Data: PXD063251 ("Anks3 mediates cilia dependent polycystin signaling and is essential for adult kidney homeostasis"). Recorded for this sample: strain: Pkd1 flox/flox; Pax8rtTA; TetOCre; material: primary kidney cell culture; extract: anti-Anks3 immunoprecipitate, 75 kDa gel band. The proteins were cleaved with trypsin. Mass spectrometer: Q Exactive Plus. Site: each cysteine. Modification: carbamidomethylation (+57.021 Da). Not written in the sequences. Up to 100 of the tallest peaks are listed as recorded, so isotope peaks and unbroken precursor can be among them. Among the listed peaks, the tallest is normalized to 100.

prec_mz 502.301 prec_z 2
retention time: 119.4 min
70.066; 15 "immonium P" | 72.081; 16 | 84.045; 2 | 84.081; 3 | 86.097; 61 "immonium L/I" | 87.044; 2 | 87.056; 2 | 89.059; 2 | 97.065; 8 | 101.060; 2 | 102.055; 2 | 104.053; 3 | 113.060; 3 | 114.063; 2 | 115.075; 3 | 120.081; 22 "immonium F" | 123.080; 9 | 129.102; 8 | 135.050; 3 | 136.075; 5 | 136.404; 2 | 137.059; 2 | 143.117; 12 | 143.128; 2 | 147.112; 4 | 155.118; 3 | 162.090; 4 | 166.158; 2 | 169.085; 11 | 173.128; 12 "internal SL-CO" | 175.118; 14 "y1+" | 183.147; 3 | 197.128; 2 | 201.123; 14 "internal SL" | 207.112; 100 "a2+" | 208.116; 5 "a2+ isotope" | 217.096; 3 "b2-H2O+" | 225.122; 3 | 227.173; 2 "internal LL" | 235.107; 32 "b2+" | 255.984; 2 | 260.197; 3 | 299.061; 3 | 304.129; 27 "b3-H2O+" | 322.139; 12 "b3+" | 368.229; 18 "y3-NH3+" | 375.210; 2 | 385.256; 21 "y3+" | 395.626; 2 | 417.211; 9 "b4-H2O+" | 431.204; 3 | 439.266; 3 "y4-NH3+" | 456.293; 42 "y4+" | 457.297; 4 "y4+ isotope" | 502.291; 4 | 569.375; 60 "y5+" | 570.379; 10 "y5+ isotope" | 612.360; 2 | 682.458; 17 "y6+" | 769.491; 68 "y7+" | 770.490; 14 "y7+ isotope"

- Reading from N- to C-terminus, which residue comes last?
  Residue: arginine (R).

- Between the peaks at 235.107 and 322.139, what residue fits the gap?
  The two peaks differ by 87.032; this matches serine (S), residue mass 87.032.

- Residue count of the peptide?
  It has 9 residues.

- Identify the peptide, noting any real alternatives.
  #1 SFSLLAPIR, 99%

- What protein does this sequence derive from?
  Phosphatidylinositol polyphosphate 5-phosphatase type IV (Inpp5e, Q9JII1), residues 259 to 267.

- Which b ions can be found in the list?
  b2 and b3.

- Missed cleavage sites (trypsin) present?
  Missed sites: 0.

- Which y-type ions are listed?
  y1, y3, y4, y5, y6 and y7.